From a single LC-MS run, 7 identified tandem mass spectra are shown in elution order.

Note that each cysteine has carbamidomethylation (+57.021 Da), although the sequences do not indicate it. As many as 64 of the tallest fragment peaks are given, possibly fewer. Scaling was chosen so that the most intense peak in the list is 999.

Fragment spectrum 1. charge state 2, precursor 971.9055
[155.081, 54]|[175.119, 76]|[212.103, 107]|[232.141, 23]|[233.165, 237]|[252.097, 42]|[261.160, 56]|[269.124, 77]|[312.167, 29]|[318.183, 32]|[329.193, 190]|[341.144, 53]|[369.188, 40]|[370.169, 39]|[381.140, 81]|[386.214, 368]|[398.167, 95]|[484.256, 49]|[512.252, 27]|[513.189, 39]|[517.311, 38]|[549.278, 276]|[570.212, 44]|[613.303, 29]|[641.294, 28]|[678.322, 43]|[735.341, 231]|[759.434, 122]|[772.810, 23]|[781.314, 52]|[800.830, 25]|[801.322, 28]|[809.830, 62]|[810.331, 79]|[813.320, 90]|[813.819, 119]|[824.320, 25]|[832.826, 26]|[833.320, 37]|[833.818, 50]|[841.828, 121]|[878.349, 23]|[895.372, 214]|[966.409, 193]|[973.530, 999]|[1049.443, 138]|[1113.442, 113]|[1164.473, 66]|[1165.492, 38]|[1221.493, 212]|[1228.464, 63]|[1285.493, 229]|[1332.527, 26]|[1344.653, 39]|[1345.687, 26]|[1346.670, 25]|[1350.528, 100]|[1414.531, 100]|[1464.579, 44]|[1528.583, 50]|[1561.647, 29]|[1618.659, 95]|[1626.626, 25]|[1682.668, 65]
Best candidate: FIGPNEGDM[+15.9949]ACGEYGPGR
Posterior probability: 99%
Share of listed intensity explained: 71%; Organism: Ruegeria pomeroyi; Order not shown by the fragments: F1-I2
Identified fragments:
[155.081, 54] "internal GP"|[175.119, 76] "y(1)"|[212.103, 107] "internal PN"|[232.141, 23] "y(2)"|[233.165, 237] "a(2)"|[252.097, 42] "?"|[261.160, 56] "b(2)"|[269.124, 77] "internal GPN"|[312.167, 29] "y(3)-NH3"|[318.183, 32] "b(3)"|[329.193, 190] "y(3)"|[341.144, 53] "internal PNE"|[369.188, 40] "y(4)-NH3"|[370.169, 39] "?"|[381.140, 81] "?"|[386.214, 368] "y(4)"|[398.167, 95] "internal GPNE"|[484.256, 49] "?"|[512.252, 27] "b(5)-NH3"|[513.189, 39] "?"|[517.311, 38] "?"|[549.278, 276] "y(5)"|[570.212, 44] "?"|[613.303, 29] "?"|[641.294, 28] "b(6)-NH3"|[678.322, 43] "y(6)"|[735.341, 231] "y(7)"|[759.434, 122] "?"|[772.810, 23] "?"|[781.314, 52] "y(15)-CH4SO++"|[800.830, 25] "?"|[801.322, 28] "?"|[809.830, 62] "y(16)-CH4SO++"|[810.331, 79] "y(16)-CH4SO++ isotope"|[813.320, 90] "y(15)++"|[813.819, 119] "y(15)++ isotope"|[824.320, 25] "?"|[832.826, 26] "y(16)-H2O++"|[833.320, 37] "y(16)-NH3++"|[833.818, 50] "y(16)-NH3++ isotope"|[841.828, 121] "y(16)++"|[878.349, 23] "y(8)-NH3"|[895.372, 214] "y(8)"|[966.409, 193] "y(9)"|[973.530, 999] "?"|[1049.443, 138] "y(10)-CH4SO"|[1113.442, 113] "y(10)"|[1164.473, 66] "y(11)-CH4SO"|[1165.492, 38] "?"|[1221.493, 212] "y(12)-CH4SO"|[1228.464, 63] "y(11)"|[1285.493, 229] "y(12)"|[1332.527, 26] "?"|[1344.653, 39] "?"|[1345.687, 26] "?"|[1346.670, 25] "?"|[1350.528, 100] "y(13)-CH4SO"|[1414.531, 100] "y(13)"|[1464.579, 44] "y(14)-CH4SO"|[1528.583, 50] "y(14)"|[1561.647, 29] "?"|[1618.659, 95] "y(16)-CH4SO"|[1626.626, 25] "?"|[1682.668, 65] "y(16)"

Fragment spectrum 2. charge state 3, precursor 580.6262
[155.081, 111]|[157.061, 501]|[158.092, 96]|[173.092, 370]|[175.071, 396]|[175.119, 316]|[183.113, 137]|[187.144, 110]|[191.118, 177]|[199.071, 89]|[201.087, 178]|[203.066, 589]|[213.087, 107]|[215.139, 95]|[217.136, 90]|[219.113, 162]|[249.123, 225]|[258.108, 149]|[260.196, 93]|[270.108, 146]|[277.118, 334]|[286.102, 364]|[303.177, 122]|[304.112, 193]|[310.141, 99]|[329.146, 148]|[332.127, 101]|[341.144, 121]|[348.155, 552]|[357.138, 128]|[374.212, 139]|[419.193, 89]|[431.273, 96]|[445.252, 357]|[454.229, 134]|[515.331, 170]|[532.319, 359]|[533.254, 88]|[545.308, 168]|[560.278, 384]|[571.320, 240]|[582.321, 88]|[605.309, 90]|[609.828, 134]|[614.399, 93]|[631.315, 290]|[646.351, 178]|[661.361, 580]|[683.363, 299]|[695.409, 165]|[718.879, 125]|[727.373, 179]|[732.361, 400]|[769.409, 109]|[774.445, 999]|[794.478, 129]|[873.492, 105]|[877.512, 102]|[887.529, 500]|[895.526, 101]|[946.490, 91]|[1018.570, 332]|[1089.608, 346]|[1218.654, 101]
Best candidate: SDTAFEAMILETQRK
Posterior probability: 99%
Share of listed intensity explained: 58%; Organism: Ruegeria pomeroyi; Order not shown by the fragments: S1-D2, Q13-K15
Identified fragments:
[155.081, 111] "internal TA-H2O"|[157.061, 501] "?"|[158.092, 96] "?"|[173.092, 370] "internal TA"|[175.071, 396] "a(2)"|[175.119, 316] "?"|[183.113, 137] "?"|[187.144, 110] "?"|[191.118, 177] "internal AF-CO"|[199.071, 89] "?"|[201.087, 178] "internal EA"|[203.066, 589] "b(2)"|[213.087, 107] "?"|[215.139, 95] "?"|[217.136, 90] "?"|[219.113, 162] "internal AF"|[249.123, 225] "internal FE-CO"|[258.108, 149] "?"|[260.196, 93] "?"|[270.108, 146] "?"|[277.118, 334] "internal FE"|[286.102, 364] "b(3)-H2O"|[303.177, 122] "?"|[304.112, 193] "b(3)"|[310.141, 99] "?"|[329.146, 148] "?"|[332.127, 101] "internal EAM"|[341.144, 121] "?"|[348.155, 552] "internal AFE"|[357.138, 128] "b(4)-H2O"|[374.212, 139] "?"|[419.193, 89] "internal AFEA"|[431.273, 96] "y(3)"|[445.252, 357] "?"|[454.229, 134] "?"|[515.331, 170] "?"|[532.319, 359] "y(4)"|[533.254, 88] "?"|[545.308, 168] "y(9)++"|[560.278, 384] "?"|[571.320, 240] "?"|[582.321, 88] "?"|[605.309, 90] "?"|[609.828, 134] "y(10)++"|[614.399, 93] "?"|[631.315, 290] "?"|[646.351, 178] "?"|[661.361, 580] "y(5)"|[683.363, 299] "y(11)++"|[695.409, 165] "?"|[718.879, 125] "y(12)++"|[727.373, 179] "?"|[732.361, 400] "?"|[769.409, 109] "y(13)++"|[774.445, 999] "y(6)"|[794.478, 129] "?"|[873.492, 105] "?"|[877.512, 102] "?"|[887.529, 500] "y(7)"|[895.526, 101] "?"|[946.490, 91] "?"|[1018.570, 332] "y(8)"|[1089.608, 346] "y(9)"|[1218.654, 101] "y(10)"

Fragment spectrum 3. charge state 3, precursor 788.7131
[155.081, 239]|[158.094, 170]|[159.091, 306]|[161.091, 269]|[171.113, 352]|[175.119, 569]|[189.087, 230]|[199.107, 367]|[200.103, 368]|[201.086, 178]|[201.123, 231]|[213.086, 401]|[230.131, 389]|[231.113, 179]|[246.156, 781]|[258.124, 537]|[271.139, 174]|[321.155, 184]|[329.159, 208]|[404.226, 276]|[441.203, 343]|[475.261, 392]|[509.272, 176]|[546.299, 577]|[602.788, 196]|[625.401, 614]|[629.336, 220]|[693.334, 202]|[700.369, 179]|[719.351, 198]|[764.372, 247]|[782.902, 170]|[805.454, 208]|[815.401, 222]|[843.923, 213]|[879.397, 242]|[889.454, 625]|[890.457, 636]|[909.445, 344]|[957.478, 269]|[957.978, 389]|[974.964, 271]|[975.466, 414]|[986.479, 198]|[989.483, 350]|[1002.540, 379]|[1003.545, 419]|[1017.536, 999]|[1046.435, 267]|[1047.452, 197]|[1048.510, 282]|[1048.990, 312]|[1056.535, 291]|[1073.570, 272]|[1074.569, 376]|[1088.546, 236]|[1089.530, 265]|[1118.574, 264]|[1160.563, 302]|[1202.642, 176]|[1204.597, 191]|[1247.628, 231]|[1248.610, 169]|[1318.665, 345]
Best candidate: TSPTPIRFEMPDLDAM[+15.9949]AAATGR
Posterior probability: 90%
Share of listed intensity explained: 25%; Organism: Ruegeria pomeroyi; Order not shown by the fragments: T1-S2, P3-T4, P5-M10, P11-L13, A19-G21
Identified fragments:
[155.081, 239] "?"|[158.094, 170] "y(1)-NH3"|[159.091, 306] "?"|[161.091, 269] "a(2)"|[171.113, 352] "?"|[175.119, 569] "y(1)"|[189.087, 230] "b(2)"|[199.107, 367] "?"|[200.103, 368] "?"|[201.086, 178] "?"|[201.123, 231] "?"|[213.086, 401] "?"|[230.131, 389] "?"|[231.113, 179] "?"|[246.156, 781] "?"|[258.124, 537] "?"|[271.139, 174] "?"|[321.155, 184] "?"|[329.159, 208] "?"|[404.226, 276] "y(4)"|[441.203, 343] "?"|[475.261, 392] "y(5)"|[509.272, 176] "?"|[546.299, 577] "y(6)"|[602.788, 196] "y(12)++"|[625.401, 614] "?"|[629.336, 220] "y(7)-CH4SO"|[693.334, 202] "y(7)"|[700.369, 179] "y(8)-CH4SO"|[719.351, 198] "?"|[764.372, 247] "y(8)"|[782.902, 170] "?"|[805.454, 208] "?"|[815.401, 222] "y(9)-CH4SO"|[843.923, 213] "?"|[879.397, 242] "y(9)"|[889.454, 625] "?"|[890.457, 636] "?"|[909.445, 344] "?"|[957.478, 269] "y(18)-CH4SO++"|[957.978, 389] "y(18)-CH4SO++ isotope"|[974.964, 271] "?"|[975.466, 414] "?"|[986.479, 198] "?"|[989.483, 350] "y(18)++"|[1002.540, 379] "?"|[1003.545, 419] "?"|[1017.536, 999] "?"|[1046.435, 267] "?"|[1047.452, 197] "?"|[1048.510, 282] "?"|[1048.990, 312] "?"|[1056.535, 291] "?"|[1073.570, 272] "?"|[1074.569, 376] "?"|[1088.546, 236] "?"|[1089.530, 265] "?"|[1118.574, 264] "?"|[1160.563, 302] "?"|[1202.642, 176] "?"|[1204.597, 191] "?"|[1247.628, 231] "?"|[1248.610, 169] "?"|[1318.665, 345] "?"

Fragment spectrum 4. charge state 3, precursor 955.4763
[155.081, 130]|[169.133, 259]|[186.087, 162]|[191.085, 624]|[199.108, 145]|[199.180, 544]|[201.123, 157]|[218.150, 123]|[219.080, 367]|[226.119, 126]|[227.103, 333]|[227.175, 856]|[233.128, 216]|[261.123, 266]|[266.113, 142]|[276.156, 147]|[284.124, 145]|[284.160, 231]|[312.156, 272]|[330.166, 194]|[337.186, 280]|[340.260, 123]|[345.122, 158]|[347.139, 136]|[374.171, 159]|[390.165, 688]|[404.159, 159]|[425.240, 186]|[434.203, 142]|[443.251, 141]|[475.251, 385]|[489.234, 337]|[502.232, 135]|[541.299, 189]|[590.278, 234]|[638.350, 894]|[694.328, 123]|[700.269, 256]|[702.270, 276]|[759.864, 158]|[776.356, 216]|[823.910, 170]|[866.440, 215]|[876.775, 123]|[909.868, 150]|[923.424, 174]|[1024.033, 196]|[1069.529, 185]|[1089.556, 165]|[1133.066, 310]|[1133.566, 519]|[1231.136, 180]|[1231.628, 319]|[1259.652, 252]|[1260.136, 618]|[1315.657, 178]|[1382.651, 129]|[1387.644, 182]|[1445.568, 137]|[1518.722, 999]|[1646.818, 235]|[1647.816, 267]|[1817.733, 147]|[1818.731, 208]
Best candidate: SMQGPVSMTSLVKPQLEQFWDAQEK
Posterior probability: 90%
Share of listed intensity explained: 37%; Organism: Ruegeria pomeroyi; Order not shown by the fragments: S1-M2, P5-V6, T9-V12, P14-Q18, A22-Q23, E24-K25
Identified fragments:
[155.081, 130] "?"|[169.133, 259] "?"|[186.087, 162] "?"|[191.085, 624] "a(2)"|[199.108, 145] "?"|[199.180, 544] "?"|[201.123, 157] "?"|[218.150, 123] "?"|[219.080, 367] "b(2)"|[226.119, 126] "?"|[227.103, 333] "?"|[227.175, 856] "?"|[233.128, 216] "?"|[261.123, 266] "?"|[266.113, 142] "?"|[276.156, 147] "y(2)"|[284.124, 145] "?"|[284.160, 231] "internal PVS"|[312.156, 272] "?"|[330.166, 194] "?"|[337.186, 280] "?"|[340.260, 123] "?"|[345.122, 158] "?"|[347.139, 136] "b(3)"|[374.171, 159] "?"|[390.165, 688] "?"|[404.159, 159] "b(4)"|[425.240, 186] "?"|[434.203, 142] "?"|[443.251, 141] "?"|[475.251, 385] "y(4)"|[489.234, 337] "?"|[502.232, 135] "?"|[541.299, 189] "?"|[590.278, 234] "y(5)"|[638.350, 894] "?"|[694.328, 123] "?"|[700.269, 256] "?"|[702.270, 276] "?"|[759.864, 158] "y(12)++"|[776.356, 216] "y(6)"|[823.910, 170] "y(13)++"|[866.440, 215] "?"|[876.775, 123] "?"|[909.868, 150] "?"|[923.424, 174] "y(7)"|[1024.033, 196] "y(17)++"|[1069.529, 185] "?"|[1089.556, 165] "y(18)++"|[1133.066, 310] "y(19)++"|[1133.566, 519] "y(19)++ isotope"|[1231.136, 180] "y(21)++"|[1231.628, 319] "y(21)++ isotope"|[1259.652, 252] "?"|[1260.136, 618] "?"|[1315.657, 178] "?"|[1382.651, 129] "?"|[1387.644, 182] "?"|[1445.568, 137] "?"|[1518.722, 999] "y(12)"|[1646.818, 235] "y(13)"|[1647.816, 267] "y(13) isotope"|[1817.733, 147] "?"|[1818.731, 208] "?"

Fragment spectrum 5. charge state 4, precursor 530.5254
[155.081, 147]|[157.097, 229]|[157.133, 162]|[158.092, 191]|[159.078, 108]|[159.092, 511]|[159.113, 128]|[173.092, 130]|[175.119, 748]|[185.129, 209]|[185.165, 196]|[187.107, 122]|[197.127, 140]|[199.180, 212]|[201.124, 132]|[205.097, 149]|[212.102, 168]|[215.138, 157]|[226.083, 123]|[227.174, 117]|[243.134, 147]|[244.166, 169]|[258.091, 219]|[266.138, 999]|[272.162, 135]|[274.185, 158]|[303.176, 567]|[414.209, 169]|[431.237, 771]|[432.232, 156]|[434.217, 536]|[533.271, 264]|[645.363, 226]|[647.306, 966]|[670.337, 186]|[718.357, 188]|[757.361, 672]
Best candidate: GVATQIFSALLENGASEQGAR
Posterior probability: 90%
Share of listed intensity explained: 57%; Organism: Ruegeria pomeroyi; Order not shown by the fragments: G1-V2, A3-G14, S16-E17, G19-A20
Identified fragments:
[155.081, 147] "internal AT-H2O"|[157.097, 229] "b(2)"|[157.133, 162] "internal AL-CO"|[158.092, 191] "y(1)-NH3"|[159.078, 108] "internal SA"|[159.092, 511] "?"|[159.113, 128] "?"|[173.092, 130] "internal AT"|[175.119, 748] "y(1)"|[185.129, 209] "internal AL"|[185.165, 196] "?"|[187.107, 122] "?"|[197.127, 140] "?"|[199.180, 212] "internal LL-CO"|[201.124, 132] "?"|[205.097, 149] "?"|[212.102, 168] "?"|[215.138, 157] "internal LE-CO"|[226.083, 123] "?"|[227.174, 117] "internal LL"|[243.134, 147] "internal LE"|[244.166, 169] "?"|[258.091, 219] "?"|[266.138, 999] "?"|[272.162, 135] "internal VAT"|[274.185, 158] "?"|[303.176, 567] "y(3)"|[414.209, 169] "y(4)-NH3"|[431.237, 771] "y(4)"|[432.232, 156] "?"|[434.217, 536] "?"|[533.271, 264] "?"|[645.363, 226] "?"|[647.306, 966] "y(6)"|[670.337, 186] "?"|[718.357, 188] "y(7)"|[757.361, 672] "y(8)-H2O"

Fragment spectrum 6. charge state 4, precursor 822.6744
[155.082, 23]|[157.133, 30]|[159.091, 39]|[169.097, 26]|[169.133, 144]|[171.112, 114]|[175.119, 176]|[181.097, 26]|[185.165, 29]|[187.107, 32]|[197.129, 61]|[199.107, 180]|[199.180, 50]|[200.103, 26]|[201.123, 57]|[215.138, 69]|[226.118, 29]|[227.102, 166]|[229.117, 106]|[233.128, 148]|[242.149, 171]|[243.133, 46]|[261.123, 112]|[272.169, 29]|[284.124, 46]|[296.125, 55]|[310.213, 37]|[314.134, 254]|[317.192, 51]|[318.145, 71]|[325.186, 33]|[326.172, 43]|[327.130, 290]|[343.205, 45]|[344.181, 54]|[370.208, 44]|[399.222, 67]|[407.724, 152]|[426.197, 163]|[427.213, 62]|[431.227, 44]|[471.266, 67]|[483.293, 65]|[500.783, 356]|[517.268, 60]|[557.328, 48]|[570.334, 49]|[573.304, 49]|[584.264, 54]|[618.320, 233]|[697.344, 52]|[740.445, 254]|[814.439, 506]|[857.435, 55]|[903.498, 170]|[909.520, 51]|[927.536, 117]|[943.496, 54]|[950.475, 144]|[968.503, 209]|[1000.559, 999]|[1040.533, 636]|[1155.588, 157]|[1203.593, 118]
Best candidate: VATPTGQEALPTDILSFTLEYPEPVTAEAAR
Posterior probability: 90%
Share of listed intensity explained: 34%; Organism: Ruegeria pomeroyi; Order not shown by the fragments: V1-A2, T3-L10, P11-E20, P22-E23, P24-V25, A27-E28
Identified fragments:
[155.082, 23] "?"|[157.133, 30] "?"|[159.091, 39] "?"|[169.097, 26] "?"|[169.133, 144] "?"|[171.112, 114] "b(2)"|[175.119, 176] "y(1)"|[181.097, 26] "?"|[185.165, 29] "?"|[187.107, 32] "?"|[197.129, 61] "?"|[199.107, 180] "?"|[199.180, 50] "?"|[200.103, 26] "?"|[201.123, 57] "?"|[215.138, 69] "?"|[226.118, 29] "?"|[227.102, 166] "?"|[229.117, 106] "?"|[233.128, 148] "?"|[242.149, 171] "?"|[243.133, 46] "?"|[261.123, 112] "?"|[272.169, 29] "?"|[284.124, 46] "?"|[296.125, 55] "internal PTD-H2O"|[310.213, 37] "?"|[314.134, 254] "internal PTD"|[317.192, 51] "y(3)"|[318.145, 71] "?"|[325.186, 33] "?"|[326.172, 43] "internal EPV"|[327.130, 290] "?"|[343.205, 45] "?"|[344.181, 54] "internal TLE"|[370.208, 44] "?"|[399.222, 67] "?"|[407.724, 152] "y(8)++"|[426.197, 163] "?"|[427.213, 62] "?"|[431.227, 44] "?"|[471.266, 67] "?"|[483.293, 65] "?"|[500.783, 356] "?"|[517.268, 60] "y(5)"|[557.328, 48] "?"|[570.334, 49] "?"|[573.304, 49] "?"|[584.264, 54] "internal PTGQEA"|[618.320, 233] "y(6)"|[697.344, 52] "?"|[740.445, 254] "?"|[814.439, 506] "y(8)"|[857.435, 55] "?"|[903.498, 170] "?"|[909.520, 51] "?"|[927.536, 117] "?"|[943.496, 54] "?"|[950.475, 144] "?"|[968.503, 209] "b(10)"|[1000.559, 999] "?"|[1040.533, 636] "y(10)"|[1155.588, 157] "?"|[1203.593, 118] "y(11)"
Probably co-isolated: GAIIGALTMVPNDVIPYGLVQAPR, charge 3, m/z 822.46; its peaks: b(3) 242.149, y(2) 272.169, y(3) 343.205, y(4) 471.266, b(6) 483.293, y(5) 570.334, y(8) 903.498, b(10) 927.536, y(9) 1000.559

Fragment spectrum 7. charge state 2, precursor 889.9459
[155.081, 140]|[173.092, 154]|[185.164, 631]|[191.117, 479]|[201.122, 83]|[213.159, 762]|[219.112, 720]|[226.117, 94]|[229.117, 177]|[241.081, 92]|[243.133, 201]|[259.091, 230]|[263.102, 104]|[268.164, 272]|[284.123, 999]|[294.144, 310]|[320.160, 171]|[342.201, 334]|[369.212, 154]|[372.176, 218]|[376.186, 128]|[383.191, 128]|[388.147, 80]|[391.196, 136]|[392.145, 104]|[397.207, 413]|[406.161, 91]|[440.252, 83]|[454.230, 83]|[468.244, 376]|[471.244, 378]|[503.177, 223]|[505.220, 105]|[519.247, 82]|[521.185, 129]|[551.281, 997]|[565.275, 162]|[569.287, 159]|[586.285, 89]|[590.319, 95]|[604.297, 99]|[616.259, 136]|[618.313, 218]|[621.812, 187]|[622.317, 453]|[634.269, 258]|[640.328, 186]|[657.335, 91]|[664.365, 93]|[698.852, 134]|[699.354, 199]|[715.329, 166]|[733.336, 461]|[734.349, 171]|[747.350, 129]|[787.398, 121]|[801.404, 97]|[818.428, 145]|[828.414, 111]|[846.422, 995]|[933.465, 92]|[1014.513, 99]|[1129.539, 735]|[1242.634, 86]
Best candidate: VLEEFDLPADLATAFAG
Posterior probability: 99%
Share of listed intensity explained: 54%; Organism: Ruegeria pomeroyi; Order not shown by the fragments: V1-L2, P8-A9, L11-A14, F15-G17
Identified fragments:
[155.081, 140] "?"|[173.092, 154] "?"|[185.164, 631] "a(2)"|[191.117, 479] "?"|[201.122, 83] "?"|[213.159, 762] "b(2)"|[219.112, 720] "?"|[226.117, 94] "?"|[229.117, 177] "?"|[241.081, 92] "?"|[243.133, 201] "?"|[259.091, 230] "?"|[263.102, 104] "?"|[268.164, 272] "?"|[284.123, 999] "internal PAD"|[294.144, 310] "y(3)"|[320.160, 171] "internal TAF"|[342.201, 334] "b(3)"|[369.212, 154] "?"|[372.176, 218] "internal LEE"|[376.186, 128] "internal FDL"|[383.191, 128] "?"|[388.147, 80] "internal EEF-H2O"|[391.196, 136] "internal ATAF"|[392.145, 104] "internal EFD"|[397.207, 413] "internal DLPA"|[406.161, 91] "internal EEF"|[440.252, 83] "?"|[454.230, 83] "?"|[468.244, 376] "internal PADLA"|[471.244, 378] "b(4)"|[503.177, 223] "?"|[505.220, 105] "?"|[519.247, 82] "internal LEEF"|[521.185, 129] "internal EEFD"|[551.281, 997] "?"|[565.275, 162] "?"|[569.287, 159] "internal PADLAT"|[586.285, 89] "?"|[590.319, 95] "a(5)"|[604.297, 99] "?"|[616.259, 136] "?"|[618.313, 218] "b(5)"|[621.812, 187] "?"|[622.317, 453] "?"|[634.269, 258] "?"|[640.328, 186] "?"|[657.335, 91] "?"|[664.365, 93] "?"|[698.852, 134] "?"|[699.354, 199] "?"|[715.329, 166] "b(6)-H2O"|[733.336, 461] "b(6)"|[734.349, 171] "?"|[747.350, 129] "?"|[787.398, 121] "?"|[801.404, 97] "?"|[818.428, 145] "a(7)"|[828.414, 111] "b(7)-H2O"|[846.422, 995] "b(7)"|[933.465, 92] "y(10)"|[1014.513, 99] "b(9)"|[1129.539, 735] "b(10)"|[1242.634, 86] "?"

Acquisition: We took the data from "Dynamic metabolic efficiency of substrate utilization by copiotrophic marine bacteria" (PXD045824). The study's record names Alteromonas macleodii and Ruegeria pomeroyi DSS-3. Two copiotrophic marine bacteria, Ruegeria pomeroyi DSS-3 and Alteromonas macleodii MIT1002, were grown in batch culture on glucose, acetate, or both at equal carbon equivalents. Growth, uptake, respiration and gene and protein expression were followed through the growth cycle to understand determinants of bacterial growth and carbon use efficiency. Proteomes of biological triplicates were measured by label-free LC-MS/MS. Cleaved with trypsin. Instrument used: Orbitrap Fusion.